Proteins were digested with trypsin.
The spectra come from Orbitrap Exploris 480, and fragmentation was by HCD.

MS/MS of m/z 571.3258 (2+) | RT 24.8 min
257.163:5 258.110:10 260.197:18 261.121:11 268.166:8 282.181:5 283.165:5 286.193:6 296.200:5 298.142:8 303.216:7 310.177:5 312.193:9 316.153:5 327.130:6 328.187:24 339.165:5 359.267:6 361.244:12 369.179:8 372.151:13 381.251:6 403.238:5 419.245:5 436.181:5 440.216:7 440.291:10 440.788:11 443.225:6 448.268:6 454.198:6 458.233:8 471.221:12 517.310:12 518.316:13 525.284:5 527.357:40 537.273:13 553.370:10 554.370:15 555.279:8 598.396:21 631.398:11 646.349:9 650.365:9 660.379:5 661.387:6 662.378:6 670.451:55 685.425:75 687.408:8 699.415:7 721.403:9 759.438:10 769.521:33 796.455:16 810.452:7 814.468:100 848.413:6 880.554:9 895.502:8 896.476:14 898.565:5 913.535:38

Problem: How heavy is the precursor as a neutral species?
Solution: Take the m/z, subtract 1.00728, multiply what remains by 2, and you get 1140.637 Da.

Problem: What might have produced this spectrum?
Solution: DLVESAPAVLK
Probability correct: 99%
Other candidates: none found

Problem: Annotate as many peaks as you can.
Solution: 260.197 y2, 359.267 y3, 527.357 y5, 598.396 y6, 685.425 y7, 814.468 y8, 913.535 y9, 328.187 b3, 796.455 y8-H2O, 448.268 y9-H2O 2+, 310.177 b3-H2O, 268.166 int PAV, 298.142 int VES-H2O, 316.153 int VES, 381.251 int PAVL

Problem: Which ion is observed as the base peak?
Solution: The ion y8 gives the peak at m/z 814.468; it corresponds to the last 8 residues (ESAPAVLK), charge 1+.

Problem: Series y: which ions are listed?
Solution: y2, y3, y5, y6, y7, y8 and y9.